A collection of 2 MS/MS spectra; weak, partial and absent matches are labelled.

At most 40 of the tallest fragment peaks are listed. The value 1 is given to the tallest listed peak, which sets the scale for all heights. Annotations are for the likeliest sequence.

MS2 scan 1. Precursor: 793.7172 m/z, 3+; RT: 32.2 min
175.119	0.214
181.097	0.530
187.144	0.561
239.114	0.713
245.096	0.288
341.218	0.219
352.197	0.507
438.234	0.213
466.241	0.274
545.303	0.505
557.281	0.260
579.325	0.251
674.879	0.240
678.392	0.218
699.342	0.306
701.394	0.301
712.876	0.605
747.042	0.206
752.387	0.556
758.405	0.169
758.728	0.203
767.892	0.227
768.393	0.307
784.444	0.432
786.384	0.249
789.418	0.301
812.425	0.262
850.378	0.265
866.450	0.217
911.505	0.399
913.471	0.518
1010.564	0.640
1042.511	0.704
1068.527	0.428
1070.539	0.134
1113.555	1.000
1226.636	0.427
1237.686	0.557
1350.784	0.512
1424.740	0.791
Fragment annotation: 175.119 = y1 +R, 545.303 = y4 +LQE, 701.394 = y6 +GV, 245.096 = b2 +M[Oxidation]P, 850.378 = b8, 181.097 = b2-CH4SO, 438.234 = b5-CH4SO
Possible identities:
1) M[Oxidation]PSAVGYQPTLAEEM[Carbamidomethyl]GVLQER (prob. 25%)
2) M[Oxidation]PSAVGYQPTLAE[Carbamidomethyl]EMGVLQER (prob. 5%)
3) M[Oxidation]PSAVGYQPTLAEE[Carbamidomethyl]MGVLQER (prob. 5%)
4) something unlisted (prob. 65%)
The peaks do not settle the modification site.

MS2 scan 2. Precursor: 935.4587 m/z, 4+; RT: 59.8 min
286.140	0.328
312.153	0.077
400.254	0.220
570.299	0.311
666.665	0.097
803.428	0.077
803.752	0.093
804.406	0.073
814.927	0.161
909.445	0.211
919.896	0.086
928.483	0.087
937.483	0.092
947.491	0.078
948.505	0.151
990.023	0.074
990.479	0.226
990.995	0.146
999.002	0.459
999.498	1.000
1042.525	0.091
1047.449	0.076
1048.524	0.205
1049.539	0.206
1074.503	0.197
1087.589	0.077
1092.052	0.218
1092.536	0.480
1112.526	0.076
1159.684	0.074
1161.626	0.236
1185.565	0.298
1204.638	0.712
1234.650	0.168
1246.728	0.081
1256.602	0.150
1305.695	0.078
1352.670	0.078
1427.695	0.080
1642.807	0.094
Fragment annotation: 570.299 = y5, 1087.589 = y9, 1234.650 = y10 +F, 1305.695 = y11 +A, 999.498 = y18 2+, 666.665 = y18 3+, 1092.536 = y20 2+ +GE, 1185.565 = y21 2+ +W, 1256.602 = b12, 990.479 = y18-H2O 2+, 312.153 = internal PVD
Possible identities:
1) NGNPVDYQTGPIIWGEPGTN[Deamidated]GQHAFYQLIHQGTK (prob. 50%)
2) NGNPVDYQTGPIIWGEPGTNGQ[Deamidated]HAFYQLIHQGTK (prob. 5%)
3) something unlisted (prob. 45%)
The peaks do not settle the modification site.

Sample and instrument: For digestion, trypsin was used. These are HCD spectra acquired on Q Exactive HF.